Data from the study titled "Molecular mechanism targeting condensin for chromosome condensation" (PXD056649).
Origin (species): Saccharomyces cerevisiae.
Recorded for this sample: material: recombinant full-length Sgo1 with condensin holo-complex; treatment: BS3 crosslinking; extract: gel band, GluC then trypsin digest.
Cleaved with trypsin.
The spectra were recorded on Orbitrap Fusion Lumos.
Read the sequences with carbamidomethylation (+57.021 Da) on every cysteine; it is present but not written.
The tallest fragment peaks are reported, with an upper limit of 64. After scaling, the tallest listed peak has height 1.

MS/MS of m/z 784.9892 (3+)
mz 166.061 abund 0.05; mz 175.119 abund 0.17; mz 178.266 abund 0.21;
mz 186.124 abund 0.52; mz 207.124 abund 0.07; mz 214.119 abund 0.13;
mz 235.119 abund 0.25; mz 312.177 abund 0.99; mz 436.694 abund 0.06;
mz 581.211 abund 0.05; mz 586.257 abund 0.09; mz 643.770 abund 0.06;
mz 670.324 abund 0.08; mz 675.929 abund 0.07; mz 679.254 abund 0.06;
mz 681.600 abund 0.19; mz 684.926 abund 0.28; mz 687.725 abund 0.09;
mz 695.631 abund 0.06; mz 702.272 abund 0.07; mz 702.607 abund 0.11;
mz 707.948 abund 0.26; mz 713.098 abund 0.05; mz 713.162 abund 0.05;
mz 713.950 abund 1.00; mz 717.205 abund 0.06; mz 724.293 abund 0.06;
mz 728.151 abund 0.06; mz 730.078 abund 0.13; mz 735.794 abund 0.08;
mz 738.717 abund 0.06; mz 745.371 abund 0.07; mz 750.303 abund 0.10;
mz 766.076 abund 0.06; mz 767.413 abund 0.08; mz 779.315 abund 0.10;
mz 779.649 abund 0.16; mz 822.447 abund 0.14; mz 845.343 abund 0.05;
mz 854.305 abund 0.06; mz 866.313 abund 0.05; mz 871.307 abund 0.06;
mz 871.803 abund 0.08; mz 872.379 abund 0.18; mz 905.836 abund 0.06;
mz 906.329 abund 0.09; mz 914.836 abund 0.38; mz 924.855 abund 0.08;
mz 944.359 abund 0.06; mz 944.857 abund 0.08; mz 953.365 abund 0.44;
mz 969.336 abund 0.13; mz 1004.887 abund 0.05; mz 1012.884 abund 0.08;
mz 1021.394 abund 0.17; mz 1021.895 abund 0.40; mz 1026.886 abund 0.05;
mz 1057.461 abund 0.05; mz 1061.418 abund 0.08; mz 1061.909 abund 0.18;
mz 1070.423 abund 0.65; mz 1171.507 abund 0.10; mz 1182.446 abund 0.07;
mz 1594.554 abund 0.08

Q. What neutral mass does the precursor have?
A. With 1.00728 as the proton mass, (m/z − 1.00728) × 3 = 2351.946 Da.

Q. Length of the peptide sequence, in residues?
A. A total of 21 residues.

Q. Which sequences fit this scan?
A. NVPHGCEGSEDNGQSDDKDHR, very high

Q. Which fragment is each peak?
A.
ion	m/z
y1	175.12
a2	186.12
int(PH-CO)	207.12
b2	214.12
int(PH)	235.12
y2	312.18
y7++	436.69
int(PHGCE)	581.21
y10++	586.26
y11++	643.77
y5	670.32
y18+++	681.60
y19+++	713.95
prec-NH3+++	779.32
prec-NH3+++ M+1	779.65
y7	872.38
y16++	924.86
y17-H2O++	944.36
y17-NH3++	944.86
y17++	953.37
b19-NH3++	1012.88
b19++	1021.39
y18++	1021.90
y9	1057.46
y19-H2O++	1061.42
y19-NH3++	1061.91
y19++	1070.42
y10	1171.51
b11	1182.45